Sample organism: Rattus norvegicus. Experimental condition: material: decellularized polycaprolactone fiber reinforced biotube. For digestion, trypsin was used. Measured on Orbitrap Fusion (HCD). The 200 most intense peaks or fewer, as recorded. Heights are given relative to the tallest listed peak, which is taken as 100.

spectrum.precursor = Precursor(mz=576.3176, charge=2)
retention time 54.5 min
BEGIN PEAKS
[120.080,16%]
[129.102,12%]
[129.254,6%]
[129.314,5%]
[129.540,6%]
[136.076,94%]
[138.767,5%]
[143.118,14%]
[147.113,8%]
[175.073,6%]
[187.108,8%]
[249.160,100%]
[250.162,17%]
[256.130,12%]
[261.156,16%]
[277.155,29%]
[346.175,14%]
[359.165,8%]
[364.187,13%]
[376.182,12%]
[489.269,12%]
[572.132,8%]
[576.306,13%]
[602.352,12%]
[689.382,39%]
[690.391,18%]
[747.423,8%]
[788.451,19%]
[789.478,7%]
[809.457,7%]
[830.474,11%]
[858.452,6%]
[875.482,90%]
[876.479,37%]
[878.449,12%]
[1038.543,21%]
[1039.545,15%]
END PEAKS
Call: LYSVSLLDNK
Probability correct: 99%
Calculated monoisotopic mass: 1150.6234 Da
Matched intensity: 81%
Bonds covered: 9 of 9
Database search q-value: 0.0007
Source protein: Retinoid-inducible serine carboxypeptidase (Scpep1, Q920A6)
Residues: 216-225
Organism: Rattus norvegicus
Termini: one end was not made by the enzyme
Stretches of unproven order: none
Peak identities: {"249.160": "a2", "136.076": "immonium Y", "875.482": "y8", "689.382": "y6", "876.479": "y8 M+1", "277.155": "b2", "1038.543": "y9", "788.451": "y7", "690.391": "y6 M+1", "250.162": "a2 M+1", "261.156": "y2", "1039.545": "y9 M+1", "346.175": "b3-H2O", "364.187": "b3", "489.269": "y4", "376.182": "y3", "602.352": "y5", "129.102": "y1-H2O", "147.113": "y1", "187.108": "internal SV", "858.452": "y8-NH3"}